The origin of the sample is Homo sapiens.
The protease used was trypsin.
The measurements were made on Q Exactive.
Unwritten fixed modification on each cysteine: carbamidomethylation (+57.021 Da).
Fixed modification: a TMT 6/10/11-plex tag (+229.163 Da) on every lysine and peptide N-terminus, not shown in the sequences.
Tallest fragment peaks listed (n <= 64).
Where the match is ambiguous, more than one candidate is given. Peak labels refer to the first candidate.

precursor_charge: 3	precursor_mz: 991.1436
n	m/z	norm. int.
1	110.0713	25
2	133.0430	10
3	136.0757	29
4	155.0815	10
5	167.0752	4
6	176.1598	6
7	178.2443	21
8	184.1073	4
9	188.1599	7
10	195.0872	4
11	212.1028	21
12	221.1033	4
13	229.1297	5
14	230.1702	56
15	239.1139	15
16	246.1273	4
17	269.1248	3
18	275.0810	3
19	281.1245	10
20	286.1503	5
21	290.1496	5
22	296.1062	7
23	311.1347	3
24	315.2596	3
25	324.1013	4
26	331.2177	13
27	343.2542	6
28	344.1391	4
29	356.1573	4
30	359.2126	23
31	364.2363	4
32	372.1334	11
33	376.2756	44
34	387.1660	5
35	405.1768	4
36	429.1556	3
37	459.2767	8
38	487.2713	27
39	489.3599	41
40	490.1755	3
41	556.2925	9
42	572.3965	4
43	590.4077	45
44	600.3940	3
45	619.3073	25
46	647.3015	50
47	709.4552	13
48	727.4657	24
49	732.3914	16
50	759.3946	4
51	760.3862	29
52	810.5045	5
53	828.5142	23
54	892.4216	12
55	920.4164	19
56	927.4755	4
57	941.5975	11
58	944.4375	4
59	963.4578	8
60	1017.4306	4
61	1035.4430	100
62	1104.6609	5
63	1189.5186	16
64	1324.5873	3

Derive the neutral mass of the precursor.
M = (m/z − 1.00728) × 3 = 2970.409 Da.

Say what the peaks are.
y1 +K: 376.2756
y2 +L: 489.3599
y3 +T: 590.4077
y4 +H: 727.4657
y4 2+: 364.2363
y5 +T: 828.5142
y6 +L: 941.5975
y7 +Y: 1104.6609
b1 +E: 359.2126
b2 +Q: 487.2713
b3 +C: 647.3015
b4 +I: 760.3862
b5 +C: 920.4164
b6 +D: 1035.4430
b8 +PG: 1189.5186
y3-H2O: 572.3965
y4-H2O: 709.4552
y5-H2O: 810.5045
b6-H2O: 1017.4306
a1: 331.2177
a2: 459.2767
a3: 619.3073
a4: 732.3914
a5: 892.4216
PG internal: 155.0815
PN-CO internal: 184.1073
PN internal: 212.1028
TH-H2O internal: 221.1033
TH internal: 239.1139
GPN internal: 269.1248
NC internal: 275.0810
CY-CO internal: 296.1062
CY internal: 324.1013
SGPN internal: 356.1573
PNC internal: 372.1334
PGYS internal: 405.1768
GPNC internal: 429.1556
imm H: 110.0713
imm C(cam): 133.0430
imm Y: 136.0757
intact tag: 230.1702

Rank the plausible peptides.
EQCICDPGYSGPNCYLTHTLK 99%

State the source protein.
Reelin (RELN, P78509), residues 2869 to 2889.

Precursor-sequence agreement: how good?
That is an error of +0.3 ppm, since the calculated m/z is 991.1433.

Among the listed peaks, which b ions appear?
b1, b2, b3, b4, b5, b6 and b8.